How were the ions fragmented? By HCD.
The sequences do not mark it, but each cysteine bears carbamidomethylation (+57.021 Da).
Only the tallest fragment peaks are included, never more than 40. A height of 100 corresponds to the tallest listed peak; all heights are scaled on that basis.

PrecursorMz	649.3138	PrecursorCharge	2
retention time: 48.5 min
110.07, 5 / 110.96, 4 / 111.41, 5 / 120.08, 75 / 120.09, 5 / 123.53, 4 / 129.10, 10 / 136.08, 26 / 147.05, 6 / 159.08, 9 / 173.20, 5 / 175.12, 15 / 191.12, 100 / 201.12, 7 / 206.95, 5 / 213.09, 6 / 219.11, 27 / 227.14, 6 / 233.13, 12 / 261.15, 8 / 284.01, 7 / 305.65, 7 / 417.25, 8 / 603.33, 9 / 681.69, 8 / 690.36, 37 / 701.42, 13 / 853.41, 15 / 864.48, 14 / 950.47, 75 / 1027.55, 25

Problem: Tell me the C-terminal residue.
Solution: Arginine (R).

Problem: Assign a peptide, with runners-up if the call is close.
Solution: AFEPYSWLER [0.99]

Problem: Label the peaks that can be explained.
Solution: imm(F) (120.08) | imm(Y) (136.08) | y(1) (175.12) | a(2) (191.12) | b(2) (219.11) | y(3) (417.25) | y(4) (603.33) | y(5) (690.36) | y(6) (853.41) | y(7) (950.47)

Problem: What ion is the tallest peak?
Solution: It is a(2) at m/z 191.12: the first 2 residues (AF), charge 1+, minus CO.

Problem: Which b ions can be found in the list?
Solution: b2.

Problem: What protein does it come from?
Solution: Ventral anterior homeobox 2 (VAX2, Q9UIW0), residues 268 to 277.